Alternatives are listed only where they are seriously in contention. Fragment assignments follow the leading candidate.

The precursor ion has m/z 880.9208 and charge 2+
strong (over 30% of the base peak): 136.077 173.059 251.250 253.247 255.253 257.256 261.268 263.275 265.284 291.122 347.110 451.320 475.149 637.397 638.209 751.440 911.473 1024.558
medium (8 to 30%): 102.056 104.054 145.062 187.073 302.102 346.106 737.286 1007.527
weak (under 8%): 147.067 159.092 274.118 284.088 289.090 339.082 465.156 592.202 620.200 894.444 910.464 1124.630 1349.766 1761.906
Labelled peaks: Imm-E 102.056 | Imm-M 104.054 | Imm-Y 136.077 | Imm-W 159.092 | b2 289.090 | b3 346.106 | y1 451.320 | b4 475.149 | b5-H2O 620.200 | y2 637.397 | b5 638.209 | b6 737.286 | y3 751.440 | y4-NH3 894.444 | y4 911.473 | y5-NH3 1007.527 | y5 1024.558
Sequences that fit:
* [+42.0106]-MDGEYVLC[+57.0215]NWK[+304.2071] [0.99]
Modifications: acetylation on the N-terminus, carbamidomethylation on C8 and a TMTpro tag on K11 | Chemical formula: C72[13C]7H118N16[15N]2O23S2 | Theoretical neutral mass: 1759.8234 Da | Cleavages seen: 9 of 10 | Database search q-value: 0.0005 | Source protein: PWWP domain containing 3B (Pwwp3b, A0A8C2LVS9) | Taxon: Cricetulus griseus | Order not fixed by the main ion series: M1-D2

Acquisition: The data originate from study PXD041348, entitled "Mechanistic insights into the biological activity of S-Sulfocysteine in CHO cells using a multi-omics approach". The sample under study is from Cricetulus griseus. enzyme=trypsin. Instrument | timsTOF Pro.